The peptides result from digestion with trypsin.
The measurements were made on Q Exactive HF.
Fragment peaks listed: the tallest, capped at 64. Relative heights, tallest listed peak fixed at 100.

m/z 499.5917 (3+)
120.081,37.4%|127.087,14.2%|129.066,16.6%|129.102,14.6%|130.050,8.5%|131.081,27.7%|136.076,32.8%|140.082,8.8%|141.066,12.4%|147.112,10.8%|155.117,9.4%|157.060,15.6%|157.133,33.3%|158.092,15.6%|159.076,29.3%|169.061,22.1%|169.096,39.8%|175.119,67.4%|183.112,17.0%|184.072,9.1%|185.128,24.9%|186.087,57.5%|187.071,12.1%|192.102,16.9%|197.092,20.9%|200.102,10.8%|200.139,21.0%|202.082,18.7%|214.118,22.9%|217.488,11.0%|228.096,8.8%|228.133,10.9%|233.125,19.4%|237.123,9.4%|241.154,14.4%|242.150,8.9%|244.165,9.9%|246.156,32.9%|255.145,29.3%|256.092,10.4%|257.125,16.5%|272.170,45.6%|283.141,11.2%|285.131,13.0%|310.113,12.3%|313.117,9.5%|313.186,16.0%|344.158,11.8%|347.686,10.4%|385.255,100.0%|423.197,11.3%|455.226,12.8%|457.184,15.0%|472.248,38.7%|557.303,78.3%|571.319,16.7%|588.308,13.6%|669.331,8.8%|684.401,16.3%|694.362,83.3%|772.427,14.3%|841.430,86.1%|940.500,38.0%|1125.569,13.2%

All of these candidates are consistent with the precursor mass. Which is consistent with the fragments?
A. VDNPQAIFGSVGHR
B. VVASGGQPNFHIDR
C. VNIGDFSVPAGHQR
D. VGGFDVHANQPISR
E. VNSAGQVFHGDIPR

E, that is, VNSAGQVFHGDIPR.

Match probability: 99%
Identified fragments:
  175.119 y1
  272.170 y2
  385.255 y3
  557.303 y5
  694.362 y6
  347.686 y6 2+
  841.430 y7
  940.500 y8
  1125.569 y10
  214.118 b2
  158.092 y1-NH3
  255.145 y2-NH3
  197.092 b2-NH3
  283.141 b3-H2O
  129.066 internal AG
  131.081 internal SA-CO
  141.066 internal SA-H2O
  159.076 internal SA
  184.072 internal NS-H2O
  186.087 internal GQ
  200.139 internal QV-CO
  202.082 internal NS
  228.133 internal QV
  257.125 internal AGQ
  310.113 internal HGD
  344.158 internal SAGQ
  423.197 internal HGDI
  457.184 internal FHGD
  120.081 F immonium